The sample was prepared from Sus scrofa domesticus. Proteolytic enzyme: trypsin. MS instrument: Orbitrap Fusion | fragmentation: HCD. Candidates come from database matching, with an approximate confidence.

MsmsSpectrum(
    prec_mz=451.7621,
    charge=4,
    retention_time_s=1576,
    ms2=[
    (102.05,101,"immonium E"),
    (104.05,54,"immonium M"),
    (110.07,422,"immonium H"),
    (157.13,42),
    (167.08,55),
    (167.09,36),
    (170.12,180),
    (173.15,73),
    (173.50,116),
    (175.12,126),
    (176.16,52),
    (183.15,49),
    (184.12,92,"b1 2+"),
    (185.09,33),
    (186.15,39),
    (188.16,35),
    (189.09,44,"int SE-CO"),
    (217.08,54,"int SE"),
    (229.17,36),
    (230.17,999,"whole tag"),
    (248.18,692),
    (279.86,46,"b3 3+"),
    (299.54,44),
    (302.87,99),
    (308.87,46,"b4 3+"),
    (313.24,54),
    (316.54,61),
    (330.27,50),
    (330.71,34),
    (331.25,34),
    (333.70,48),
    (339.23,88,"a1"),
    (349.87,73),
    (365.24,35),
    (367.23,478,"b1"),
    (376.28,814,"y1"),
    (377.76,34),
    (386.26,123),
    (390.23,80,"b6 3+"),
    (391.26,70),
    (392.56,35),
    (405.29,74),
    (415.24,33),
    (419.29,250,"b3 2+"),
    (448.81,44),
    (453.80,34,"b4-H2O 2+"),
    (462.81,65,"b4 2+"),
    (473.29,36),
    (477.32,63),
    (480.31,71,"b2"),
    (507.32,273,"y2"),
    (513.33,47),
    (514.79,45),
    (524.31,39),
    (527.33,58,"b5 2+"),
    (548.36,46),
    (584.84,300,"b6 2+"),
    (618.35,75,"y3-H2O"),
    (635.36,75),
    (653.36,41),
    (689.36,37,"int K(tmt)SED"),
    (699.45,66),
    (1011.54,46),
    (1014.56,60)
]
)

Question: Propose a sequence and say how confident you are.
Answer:
1) (tmt)-HLK(tmt)SEDEMK(tmt) - 99%

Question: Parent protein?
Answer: Myoglobin (MB, P02189), residues 49 to 57 (not unique: other genes encoding it, 4).

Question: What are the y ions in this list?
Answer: y1 and y2.

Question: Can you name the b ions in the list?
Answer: b1, b2, b3, b4, b5 and b6.

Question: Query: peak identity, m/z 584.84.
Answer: m/z 584.84 corresponds to b6 2+, i.e. the first 6 residues (HLKSED), charge 2+.